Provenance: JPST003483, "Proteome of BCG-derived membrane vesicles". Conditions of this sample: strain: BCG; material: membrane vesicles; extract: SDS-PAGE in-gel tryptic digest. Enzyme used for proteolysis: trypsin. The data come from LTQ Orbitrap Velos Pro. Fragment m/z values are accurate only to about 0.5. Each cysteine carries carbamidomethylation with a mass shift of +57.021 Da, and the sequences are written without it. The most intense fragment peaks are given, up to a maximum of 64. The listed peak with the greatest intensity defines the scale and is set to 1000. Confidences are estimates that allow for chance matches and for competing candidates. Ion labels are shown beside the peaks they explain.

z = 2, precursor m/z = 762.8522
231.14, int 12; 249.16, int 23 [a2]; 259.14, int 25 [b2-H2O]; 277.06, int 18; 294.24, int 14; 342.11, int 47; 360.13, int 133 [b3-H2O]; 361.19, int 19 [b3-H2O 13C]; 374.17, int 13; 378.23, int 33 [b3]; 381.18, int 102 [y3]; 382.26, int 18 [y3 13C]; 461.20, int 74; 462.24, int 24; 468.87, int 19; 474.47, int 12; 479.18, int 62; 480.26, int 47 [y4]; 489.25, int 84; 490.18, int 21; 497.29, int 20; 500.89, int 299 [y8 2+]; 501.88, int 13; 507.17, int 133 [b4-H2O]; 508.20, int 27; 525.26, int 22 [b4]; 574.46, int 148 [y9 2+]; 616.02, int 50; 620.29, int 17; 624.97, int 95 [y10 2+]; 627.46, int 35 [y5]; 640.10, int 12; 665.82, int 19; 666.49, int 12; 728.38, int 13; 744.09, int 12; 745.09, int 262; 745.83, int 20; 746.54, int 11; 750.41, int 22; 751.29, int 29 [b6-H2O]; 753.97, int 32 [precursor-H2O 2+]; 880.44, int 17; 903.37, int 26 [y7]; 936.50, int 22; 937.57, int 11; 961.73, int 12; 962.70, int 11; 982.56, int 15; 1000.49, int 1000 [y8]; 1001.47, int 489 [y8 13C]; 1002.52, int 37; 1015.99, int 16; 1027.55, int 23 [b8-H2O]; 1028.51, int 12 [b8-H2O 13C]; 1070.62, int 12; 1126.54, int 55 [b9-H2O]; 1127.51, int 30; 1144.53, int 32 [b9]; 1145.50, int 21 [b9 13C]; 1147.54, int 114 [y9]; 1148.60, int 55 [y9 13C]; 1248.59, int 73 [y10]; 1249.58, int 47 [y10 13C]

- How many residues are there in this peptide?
  A total of 12 residues.

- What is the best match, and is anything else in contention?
  EFTFPM(ox)EFVSFK
Posterior probability: 0.90
Lower-ranked matches: n/a

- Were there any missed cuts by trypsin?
  No missed sites.

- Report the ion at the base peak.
  It is y8 at m/z 1000.49: the last 8 residues (PMEFVSFK), charge 1+.

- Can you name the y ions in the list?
  y3, y4, y5, y7, y8, y9 and y10.

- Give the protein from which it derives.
  Putative lipoprotein LppK (lppK, P9WK75), residues 139 to 150.